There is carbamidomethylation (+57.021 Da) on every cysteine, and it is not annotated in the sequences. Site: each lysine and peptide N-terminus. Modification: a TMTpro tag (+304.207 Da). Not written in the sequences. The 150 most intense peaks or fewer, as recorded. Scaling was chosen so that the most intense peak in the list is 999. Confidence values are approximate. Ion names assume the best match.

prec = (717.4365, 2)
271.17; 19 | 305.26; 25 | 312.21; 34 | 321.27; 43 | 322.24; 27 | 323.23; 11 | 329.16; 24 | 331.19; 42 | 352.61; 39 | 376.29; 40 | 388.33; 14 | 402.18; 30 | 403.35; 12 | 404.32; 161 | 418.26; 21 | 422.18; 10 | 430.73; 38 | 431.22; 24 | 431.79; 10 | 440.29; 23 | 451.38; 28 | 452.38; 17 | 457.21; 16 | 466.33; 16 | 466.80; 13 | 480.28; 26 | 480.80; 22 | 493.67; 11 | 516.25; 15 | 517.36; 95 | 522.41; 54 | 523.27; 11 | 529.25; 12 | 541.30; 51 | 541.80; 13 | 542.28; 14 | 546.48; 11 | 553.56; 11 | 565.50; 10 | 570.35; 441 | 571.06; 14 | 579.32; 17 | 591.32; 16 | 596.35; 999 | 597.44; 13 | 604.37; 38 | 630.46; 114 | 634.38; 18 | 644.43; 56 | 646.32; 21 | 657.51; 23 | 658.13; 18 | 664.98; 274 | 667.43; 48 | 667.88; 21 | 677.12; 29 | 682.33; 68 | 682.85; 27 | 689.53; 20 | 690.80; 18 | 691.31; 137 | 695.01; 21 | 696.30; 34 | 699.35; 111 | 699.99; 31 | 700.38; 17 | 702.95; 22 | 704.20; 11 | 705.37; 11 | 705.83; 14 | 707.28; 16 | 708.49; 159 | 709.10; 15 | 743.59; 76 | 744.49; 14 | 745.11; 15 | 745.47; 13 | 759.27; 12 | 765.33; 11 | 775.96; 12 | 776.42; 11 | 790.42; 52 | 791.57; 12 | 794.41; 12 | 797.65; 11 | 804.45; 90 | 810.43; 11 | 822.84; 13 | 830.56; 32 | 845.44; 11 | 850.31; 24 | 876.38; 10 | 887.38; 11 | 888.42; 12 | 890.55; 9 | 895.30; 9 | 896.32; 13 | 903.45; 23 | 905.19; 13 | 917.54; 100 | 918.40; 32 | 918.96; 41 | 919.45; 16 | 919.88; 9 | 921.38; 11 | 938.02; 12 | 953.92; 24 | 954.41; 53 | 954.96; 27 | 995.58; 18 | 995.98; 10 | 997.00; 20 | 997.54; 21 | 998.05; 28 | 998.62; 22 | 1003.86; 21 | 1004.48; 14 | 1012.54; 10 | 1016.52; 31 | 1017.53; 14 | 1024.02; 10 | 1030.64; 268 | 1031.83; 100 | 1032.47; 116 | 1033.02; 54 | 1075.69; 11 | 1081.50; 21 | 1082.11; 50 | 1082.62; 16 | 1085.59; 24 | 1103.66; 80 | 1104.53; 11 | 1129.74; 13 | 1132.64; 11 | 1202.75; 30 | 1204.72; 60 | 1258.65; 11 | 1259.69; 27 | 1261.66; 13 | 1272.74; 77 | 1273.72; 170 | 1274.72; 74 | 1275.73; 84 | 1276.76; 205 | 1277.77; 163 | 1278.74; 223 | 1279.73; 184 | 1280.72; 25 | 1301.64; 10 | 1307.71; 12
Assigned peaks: 331.19 y3 | 604.37 y6 | 691.31 y7 | 804.45 y8 | 917.54 y9 | 1030.64 y10 | 404.32 b1 | 517.36 b2 | 630.46 b3 | 743.59 b4 | 830.56 b5 | 1103.66 b8 | 1202.75 b9 | 1259.69 b10 | 1085.59 b8-H2O | 376.29 a1 | 708.49 precursor-H2O(2+) | 744.49 b4 iso1 | 918.40 y9 iso1 | 1031.83 y10 iso1 | 1104.53 b8 iso1
Suggested sequence: VLLISGSEVGR
Assignment confidence: very high
Monoisotopic mass: 1432.8574 Da; Precursor error: +0.7 ppm; Taxon: Streptomyces formicae; Observed mass: 1432.858 Da; Residues the ladder does not order: G6-E8

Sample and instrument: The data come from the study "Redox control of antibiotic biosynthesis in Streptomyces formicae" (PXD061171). organism=Streptomyces formicae. Recorded for this sample: material: whole-cell biomass; medium: SFM agar; time: 5 days growth. Proteins were proteolysed with trypsin. Instrument: Orbitrap Eclipse (fragmentation by CID). Fragments were measured at unit resolution, so match them within 0.5 m/z.